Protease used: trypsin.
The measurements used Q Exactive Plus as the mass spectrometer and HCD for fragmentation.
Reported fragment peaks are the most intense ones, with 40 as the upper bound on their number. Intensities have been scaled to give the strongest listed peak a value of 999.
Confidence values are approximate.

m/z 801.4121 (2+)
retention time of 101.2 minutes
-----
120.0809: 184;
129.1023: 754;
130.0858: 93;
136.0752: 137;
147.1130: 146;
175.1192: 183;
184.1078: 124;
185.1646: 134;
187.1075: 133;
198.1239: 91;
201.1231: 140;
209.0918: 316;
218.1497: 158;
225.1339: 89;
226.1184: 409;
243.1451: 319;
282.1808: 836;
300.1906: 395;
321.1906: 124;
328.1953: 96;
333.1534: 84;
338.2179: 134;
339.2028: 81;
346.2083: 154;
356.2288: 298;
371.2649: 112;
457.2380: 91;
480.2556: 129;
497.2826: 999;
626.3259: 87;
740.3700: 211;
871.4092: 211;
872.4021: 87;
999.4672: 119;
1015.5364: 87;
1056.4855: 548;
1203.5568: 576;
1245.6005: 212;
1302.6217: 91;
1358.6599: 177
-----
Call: VSLVFGQMNEPPGAR
Posterior probability: 99%
Competing matches: none
Precursor mass error: +4.0 ppm
Explained intensity: 57%
Bonds covered: 10 of 14
Residues the ladder does not order: V1-S2, P11-A14
Fragment assignments: 120.0809: imm(F), 175.1192: y1, 187.1075: b2, 201.1231: internal SL, 226.1184: internal PGA, 282.1808: b3-H2O, 300.1906: b3, 333.1534: internal FGQ, 480.2556: y5-NH3, 497.2826: y5, 626.3259: y6, 740.3700: y7, 871.4092: y8, 999.4672: y9, 1056.4855: y10, 1203.5568: y11, 1302.6217: y12